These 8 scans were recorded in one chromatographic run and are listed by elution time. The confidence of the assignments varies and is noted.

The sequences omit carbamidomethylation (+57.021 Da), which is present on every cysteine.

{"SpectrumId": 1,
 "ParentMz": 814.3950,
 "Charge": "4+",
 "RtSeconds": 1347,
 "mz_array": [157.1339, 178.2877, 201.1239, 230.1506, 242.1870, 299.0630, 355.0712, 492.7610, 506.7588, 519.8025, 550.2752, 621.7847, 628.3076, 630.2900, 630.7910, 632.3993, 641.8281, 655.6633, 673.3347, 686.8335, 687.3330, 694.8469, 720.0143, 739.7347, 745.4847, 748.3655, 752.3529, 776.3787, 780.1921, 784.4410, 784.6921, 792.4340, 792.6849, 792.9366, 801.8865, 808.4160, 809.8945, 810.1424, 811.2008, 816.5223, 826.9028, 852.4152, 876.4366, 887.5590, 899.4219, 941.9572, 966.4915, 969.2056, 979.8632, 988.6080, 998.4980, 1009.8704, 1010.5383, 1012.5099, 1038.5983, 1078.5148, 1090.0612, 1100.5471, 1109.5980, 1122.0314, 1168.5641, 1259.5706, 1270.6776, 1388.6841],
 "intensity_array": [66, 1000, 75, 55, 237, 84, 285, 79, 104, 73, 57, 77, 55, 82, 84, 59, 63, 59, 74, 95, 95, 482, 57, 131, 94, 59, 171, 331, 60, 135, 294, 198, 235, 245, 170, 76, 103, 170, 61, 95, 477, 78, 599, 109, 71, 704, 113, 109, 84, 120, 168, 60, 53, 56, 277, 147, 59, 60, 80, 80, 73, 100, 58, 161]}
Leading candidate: AKAE[Methyl]QAGDNLSCIMVTYPSTHGVYEETIR
Confidence: 25%
Other contenders: AKAEQAGD[Methyl]NLSCIMVTYPSTHGVYEETIR [10%]
Localization is not certain.
Identified fragments (best match): 201.1239: internal-LS, 506.7588: b10++, 550.2752: b11++, 628.3076: y16+++, 630.2900: b12++, 630.7910: b12++ 13C, 686.8335: b13++, 687.3330: b13++ 13C, 694.8469: y12++, 752.3529: b14++, 776.3787: y13++, 801.8865: b15++, 809.8945: p-H2O++++, 810.1424: p-NH3++++, 826.9028: y14++, 852.4152: b16++, 876.4366: y15++, 899.4219: b9, 941.9572: y16++, 966.4915: y8, 998.4980: y17++, 1012.5099: b10, 1078.5148: y18++, 1122.0314: y19++, 1259.5706: b12, 1388.6841: y12

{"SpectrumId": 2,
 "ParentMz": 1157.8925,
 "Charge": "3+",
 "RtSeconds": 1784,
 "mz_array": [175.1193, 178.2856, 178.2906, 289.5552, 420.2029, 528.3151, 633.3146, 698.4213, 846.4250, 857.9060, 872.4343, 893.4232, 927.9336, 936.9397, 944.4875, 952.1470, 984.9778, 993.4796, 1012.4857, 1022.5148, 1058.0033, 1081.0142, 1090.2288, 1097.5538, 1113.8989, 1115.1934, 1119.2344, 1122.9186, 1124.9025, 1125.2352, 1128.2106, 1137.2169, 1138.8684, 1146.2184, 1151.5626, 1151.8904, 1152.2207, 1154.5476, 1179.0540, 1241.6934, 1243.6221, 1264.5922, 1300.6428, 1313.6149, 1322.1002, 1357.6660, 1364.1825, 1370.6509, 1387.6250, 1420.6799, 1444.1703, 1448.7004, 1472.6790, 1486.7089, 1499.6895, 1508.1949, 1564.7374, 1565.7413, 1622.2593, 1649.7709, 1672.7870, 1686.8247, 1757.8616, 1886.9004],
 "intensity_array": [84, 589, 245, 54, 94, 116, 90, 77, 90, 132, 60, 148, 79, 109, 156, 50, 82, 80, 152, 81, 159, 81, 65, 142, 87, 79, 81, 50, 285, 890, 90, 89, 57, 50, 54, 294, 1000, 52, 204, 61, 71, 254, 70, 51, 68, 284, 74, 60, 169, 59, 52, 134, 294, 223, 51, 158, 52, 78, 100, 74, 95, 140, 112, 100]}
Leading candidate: KTNLAGLMDGYFHHEASIEGGQH[Oxidation]LNVNVMNR with an M+3 precursor
Confidence: 90%
Other contenders: none in contention
Mods: oxidation on H23
Elemental formula: C148H230N46O47S2
Identified fragments: 175.1193: y1, 420.2029: y3, 528.3151: b5, 633.3146: y5, 698.4213: b7, 846.4250: y7, 857.9060: b15++, 893.4232: b16++, 927.9336: b17-H2O++, 936.9397: b17++, 944.4875: b9, 984.9778: b18-NH3++, 993.4796: b18++, 1058.0033: b19++, 1179.0540: b22++, 1448.7004: b13

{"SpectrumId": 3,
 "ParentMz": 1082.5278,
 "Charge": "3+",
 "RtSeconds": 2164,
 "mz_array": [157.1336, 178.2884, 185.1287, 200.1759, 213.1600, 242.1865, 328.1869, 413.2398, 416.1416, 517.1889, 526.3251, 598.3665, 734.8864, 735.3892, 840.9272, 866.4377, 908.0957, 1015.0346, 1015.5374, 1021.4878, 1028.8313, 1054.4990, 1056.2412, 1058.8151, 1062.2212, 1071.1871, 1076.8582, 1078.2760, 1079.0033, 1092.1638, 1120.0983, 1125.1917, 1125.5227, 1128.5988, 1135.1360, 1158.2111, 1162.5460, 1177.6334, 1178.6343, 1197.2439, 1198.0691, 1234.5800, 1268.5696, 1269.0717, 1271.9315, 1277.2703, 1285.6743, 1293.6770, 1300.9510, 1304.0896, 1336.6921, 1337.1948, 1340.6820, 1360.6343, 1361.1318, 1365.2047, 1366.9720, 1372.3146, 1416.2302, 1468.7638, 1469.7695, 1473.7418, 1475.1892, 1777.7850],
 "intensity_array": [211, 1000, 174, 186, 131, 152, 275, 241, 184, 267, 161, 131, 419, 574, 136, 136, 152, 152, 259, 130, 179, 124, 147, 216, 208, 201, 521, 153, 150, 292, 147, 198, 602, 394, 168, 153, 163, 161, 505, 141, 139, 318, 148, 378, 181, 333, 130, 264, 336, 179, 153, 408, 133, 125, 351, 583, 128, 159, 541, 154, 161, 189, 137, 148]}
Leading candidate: unknown

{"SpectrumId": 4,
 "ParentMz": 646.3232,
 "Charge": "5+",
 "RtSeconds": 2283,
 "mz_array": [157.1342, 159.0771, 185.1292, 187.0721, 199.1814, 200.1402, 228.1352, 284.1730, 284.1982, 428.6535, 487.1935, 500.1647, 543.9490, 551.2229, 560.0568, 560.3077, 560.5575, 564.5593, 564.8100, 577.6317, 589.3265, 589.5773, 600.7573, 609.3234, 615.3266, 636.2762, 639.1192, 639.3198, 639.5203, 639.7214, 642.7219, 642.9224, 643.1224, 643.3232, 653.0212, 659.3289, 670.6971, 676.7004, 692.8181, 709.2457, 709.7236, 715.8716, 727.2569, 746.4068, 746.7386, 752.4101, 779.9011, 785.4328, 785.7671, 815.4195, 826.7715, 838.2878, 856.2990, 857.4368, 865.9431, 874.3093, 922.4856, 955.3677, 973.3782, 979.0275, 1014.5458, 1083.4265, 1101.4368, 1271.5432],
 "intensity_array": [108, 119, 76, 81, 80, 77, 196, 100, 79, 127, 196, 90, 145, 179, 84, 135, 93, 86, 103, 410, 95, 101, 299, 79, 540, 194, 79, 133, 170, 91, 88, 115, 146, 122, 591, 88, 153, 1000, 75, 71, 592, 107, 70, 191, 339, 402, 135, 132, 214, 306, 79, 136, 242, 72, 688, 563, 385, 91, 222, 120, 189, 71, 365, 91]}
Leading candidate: DAN[Ammonia-loss]DTGSTEVQVALLTAQINHLQGHFAEHK
Confidence: 35%
Other contenders: none in contention
Identified fragments: 157.1342: internal-AL-CO, 159.0771: a2, 185.1292: internal-AL, 187.0721: b2, 200.1402: internal-VQ-CO, 228.1352: internal-VQ, 284.1730: y2, 284.1982: internal-VAL, 500.1647: b5, 543.9490: y14+++, 577.6317: y15+++, 615.3266: y16+++, 642.7219: p-H2O^5, 642.9224: p-NH3^5, 643.1224: p-NH3^5 13C, 643.3232: p-NH3^5 13C2, 653.0212: y17+++, 659.3289: y11++, 676.7004: y18+++, 709.7236: y19+++, 715.8716: y12++, 727.2569: b8-H2O, 752.4101: y20+++, 779.9011: y13++, 785.4328: y21+++, 785.7671: y21+++ 13C, 815.4195: y14++, 856.2990: b9-H2O, 857.4368: y15-NH3++, 865.9431: y15++, 874.3093: b9, 922.4856: y16++, 955.3677: b10-H2O, 973.3782: b10, 979.0275: y17++, 1014.5458: y18++, 1083.4265: b11-H2O, 1101.4368: b11, 1271.5432: b13

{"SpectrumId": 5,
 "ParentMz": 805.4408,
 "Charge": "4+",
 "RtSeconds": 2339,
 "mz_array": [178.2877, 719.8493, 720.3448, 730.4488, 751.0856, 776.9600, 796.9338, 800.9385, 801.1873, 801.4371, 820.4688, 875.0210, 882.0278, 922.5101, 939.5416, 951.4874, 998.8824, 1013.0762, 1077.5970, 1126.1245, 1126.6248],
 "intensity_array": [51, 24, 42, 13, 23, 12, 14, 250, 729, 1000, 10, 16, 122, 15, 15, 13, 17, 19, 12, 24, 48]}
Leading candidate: no reliable match

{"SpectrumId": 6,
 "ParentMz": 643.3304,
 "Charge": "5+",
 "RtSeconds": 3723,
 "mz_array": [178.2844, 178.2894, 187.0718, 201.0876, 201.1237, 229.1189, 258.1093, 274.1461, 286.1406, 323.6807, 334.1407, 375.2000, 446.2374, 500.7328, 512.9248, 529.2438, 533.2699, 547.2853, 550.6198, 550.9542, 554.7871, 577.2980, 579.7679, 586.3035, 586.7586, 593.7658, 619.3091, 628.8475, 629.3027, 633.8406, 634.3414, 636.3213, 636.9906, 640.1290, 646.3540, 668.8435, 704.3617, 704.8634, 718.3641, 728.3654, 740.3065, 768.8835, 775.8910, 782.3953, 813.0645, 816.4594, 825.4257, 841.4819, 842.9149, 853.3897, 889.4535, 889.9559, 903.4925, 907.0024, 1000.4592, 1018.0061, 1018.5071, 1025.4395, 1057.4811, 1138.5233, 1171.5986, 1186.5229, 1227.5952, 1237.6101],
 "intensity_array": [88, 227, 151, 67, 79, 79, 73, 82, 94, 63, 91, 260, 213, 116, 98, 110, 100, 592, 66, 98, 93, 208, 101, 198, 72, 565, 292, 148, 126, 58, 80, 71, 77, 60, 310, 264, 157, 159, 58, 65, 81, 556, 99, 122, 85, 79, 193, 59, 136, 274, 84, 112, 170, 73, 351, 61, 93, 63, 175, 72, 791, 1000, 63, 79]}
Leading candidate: KHEIISEAEAEVAEIQEQFQSGLVTAGE[Methyl]R
Confidence: 85%
Other contenders: none in contention
Mods: methylation on E28
Elemental formula: C138H222N38O50
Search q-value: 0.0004
Identified fragments: 274.1461: y5++, 323.6807: y6++, 375.2000: y3, 446.2374: y4, 512.9248: b14+++, 547.2853: y5, 550.6198: b15+++, 550.9542: b15+++ 13C, 554.7871: b10++, 619.3091: b11++, 636.3213: b17+++, 646.3540: y6, 668.8435: b12++, 704.3617: b13++, 704.8634: b13++ 13C, 718.3641: y13++, 768.8835: b14++, 782.3953: y14++, 816.4594: y8, 825.4257: b15++, 889.4535: b16++, 889.9559: b16++ 13C, 903.4925: y9, 1018.0061: b18++, 1018.5071: b18++ 13C, 1227.5952: b22++, 1237.6101: b11

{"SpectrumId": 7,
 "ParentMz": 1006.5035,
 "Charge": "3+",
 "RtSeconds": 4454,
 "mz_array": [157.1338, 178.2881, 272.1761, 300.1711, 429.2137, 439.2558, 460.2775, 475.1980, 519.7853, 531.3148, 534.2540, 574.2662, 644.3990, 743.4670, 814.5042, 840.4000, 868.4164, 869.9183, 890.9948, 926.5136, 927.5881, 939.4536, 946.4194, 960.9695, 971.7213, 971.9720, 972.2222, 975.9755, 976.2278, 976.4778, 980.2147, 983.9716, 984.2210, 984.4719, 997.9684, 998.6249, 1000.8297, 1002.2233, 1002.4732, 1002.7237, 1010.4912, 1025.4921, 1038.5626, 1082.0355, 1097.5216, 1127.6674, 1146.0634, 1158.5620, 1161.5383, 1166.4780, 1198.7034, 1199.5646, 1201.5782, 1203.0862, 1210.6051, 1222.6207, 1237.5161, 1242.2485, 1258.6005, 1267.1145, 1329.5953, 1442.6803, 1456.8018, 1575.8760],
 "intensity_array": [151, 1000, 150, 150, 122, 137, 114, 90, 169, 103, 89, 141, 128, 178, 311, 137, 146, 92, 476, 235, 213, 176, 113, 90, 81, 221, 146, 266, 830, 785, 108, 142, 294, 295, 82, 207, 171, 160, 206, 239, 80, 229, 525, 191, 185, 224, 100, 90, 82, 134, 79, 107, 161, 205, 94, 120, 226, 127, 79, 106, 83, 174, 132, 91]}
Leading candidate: unidentified

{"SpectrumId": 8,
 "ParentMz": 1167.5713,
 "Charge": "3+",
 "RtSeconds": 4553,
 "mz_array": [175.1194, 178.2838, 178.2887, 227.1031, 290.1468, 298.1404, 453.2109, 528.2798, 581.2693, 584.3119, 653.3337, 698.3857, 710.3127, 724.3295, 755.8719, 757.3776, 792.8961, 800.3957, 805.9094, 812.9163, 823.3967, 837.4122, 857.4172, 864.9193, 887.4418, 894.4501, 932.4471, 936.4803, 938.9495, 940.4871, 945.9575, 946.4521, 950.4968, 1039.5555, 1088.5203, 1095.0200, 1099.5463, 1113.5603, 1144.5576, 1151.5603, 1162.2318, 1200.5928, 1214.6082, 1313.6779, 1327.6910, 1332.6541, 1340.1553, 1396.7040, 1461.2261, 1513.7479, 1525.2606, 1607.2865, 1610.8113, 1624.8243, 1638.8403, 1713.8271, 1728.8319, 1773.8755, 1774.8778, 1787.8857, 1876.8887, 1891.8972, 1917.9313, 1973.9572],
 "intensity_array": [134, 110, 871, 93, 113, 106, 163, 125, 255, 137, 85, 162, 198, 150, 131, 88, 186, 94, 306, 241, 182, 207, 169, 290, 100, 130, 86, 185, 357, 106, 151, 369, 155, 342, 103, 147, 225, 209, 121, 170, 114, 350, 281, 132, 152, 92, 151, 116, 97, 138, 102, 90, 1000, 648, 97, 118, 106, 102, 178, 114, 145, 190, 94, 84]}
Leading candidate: RIE[Methyl]DGINQVQCSVAEYPEAITYLLE[Methyl]QYDR
Confidence: 25%
Other contenders: RIE[Methyl]DGINQVQCSVAEYPE[Methyl]AITYLLEQYDR [20%]; R[Methyl]IEDGINQVQCSVAEYPEAITYLLE[Methyl]QYDR [15%]; RIED[Methyl]GINQVQCSVAEYPEAITYLLE[Methyl]QYDR [10%]
Localization is not certain.
Identified fragments (best match): 175.1194: y1, 227.1031: internal-PE, 290.1468: y2, 298.1404: internal-PEA, 453.2109: y3, 528.2798: b4, 581.2693: y4, 584.3119: b10++, 698.3857: b6, 724.3295: y5, 755.8719: y12-NH3++, 757.3776: b13++, 792.8961: b14++, 812.9163: y13++, 837.4122: y6, 857.4172: b15++, 894.4501: y14++, 938.9495: b16++, 940.4871: b8, 950.4968: y7, 1039.5555: b9, 1113.5603: y8, 1214.6082: y9, 1327.6910: y10, 1332.6541: b23++, 1513.7479: b13, 1624.8243: y13, 1713.8271: b15, 1787.8857: y14, 1876.8887: b16, 1973.9572: b17

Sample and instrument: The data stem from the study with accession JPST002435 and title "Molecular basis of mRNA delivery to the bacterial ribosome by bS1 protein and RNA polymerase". Taxonomy: Escherichia coli. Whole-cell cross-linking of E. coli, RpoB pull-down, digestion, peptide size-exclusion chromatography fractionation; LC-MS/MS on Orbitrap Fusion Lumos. The sample: fraction: peptide SEC fraction 6. The proteins underwent trypsin digestion. Peptides were fragmented with HCD and the spectra were recorded on Orbitrap Fusion Lumos.